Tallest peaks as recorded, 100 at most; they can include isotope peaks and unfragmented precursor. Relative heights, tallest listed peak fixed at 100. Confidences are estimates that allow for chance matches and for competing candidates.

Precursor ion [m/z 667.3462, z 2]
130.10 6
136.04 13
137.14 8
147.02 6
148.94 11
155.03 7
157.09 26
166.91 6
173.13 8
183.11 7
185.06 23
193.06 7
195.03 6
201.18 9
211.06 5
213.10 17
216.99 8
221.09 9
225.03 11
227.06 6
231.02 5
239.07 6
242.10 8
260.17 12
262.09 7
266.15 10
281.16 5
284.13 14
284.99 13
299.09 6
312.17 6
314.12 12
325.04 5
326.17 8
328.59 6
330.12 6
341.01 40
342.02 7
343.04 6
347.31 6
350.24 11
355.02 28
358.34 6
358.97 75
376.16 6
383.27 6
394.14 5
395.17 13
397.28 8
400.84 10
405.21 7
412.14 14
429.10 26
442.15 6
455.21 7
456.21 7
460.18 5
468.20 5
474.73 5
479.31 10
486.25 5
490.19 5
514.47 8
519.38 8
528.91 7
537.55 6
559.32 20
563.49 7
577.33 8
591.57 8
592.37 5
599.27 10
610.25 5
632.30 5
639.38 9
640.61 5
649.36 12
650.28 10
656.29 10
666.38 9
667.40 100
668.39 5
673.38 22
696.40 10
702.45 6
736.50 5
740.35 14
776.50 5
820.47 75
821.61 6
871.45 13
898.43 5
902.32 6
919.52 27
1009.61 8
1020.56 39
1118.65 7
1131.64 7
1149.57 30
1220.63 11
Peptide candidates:
1. LAETVFNFQEK[+8.0142]: high, 99%
Mods: a heavy SILAC label on K11
Error: -2.0 ppm
Share of listed intensity explained: 32%
Bonds covered: 10 of 10
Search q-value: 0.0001
From protein: Cytoplasmic dynein 1 heavy chain 1 (DYNC1H1, Q14204)
Taxon: Homo sapiens
Order taken from the database: none
Assignments: y1 (155.03), a2 (157.09), b2 (185.06), y2-H2O (266.15), y2 (284.13), b3 (314.12), y3-H2O (394.14), y3-NH3 (395.17), b4-H2O (397.28), y3 (412.14), y7^2 (460.18), a5 (486.25), y4 (559.32), y5-NH3 (656.29), y5 (673.38), y6 (820.47), y6+i (821.61), y7 (919.52), y8 (1020.56), y9 (1149.57), y10 (1220.63)

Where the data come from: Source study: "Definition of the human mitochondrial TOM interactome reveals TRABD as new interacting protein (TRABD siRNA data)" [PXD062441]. The biological material was derived from Homo sapiens. Experimental condition: strain: HEK293 Flp-In T-REx; material: whole cell lysate; medium: SILAC DMEM high glucose with 10% dialyzed FBS; time: 72 h after siRNA transfection; silac mix: TRABD siRNA versus non-targeting siRNA. Protease for the digest: trypsin. Fragment spectra were generated by HCD and measured on Orbitrap Ascend. Low-resolution MS/MS; allow 0.5 m/z on fragment masses.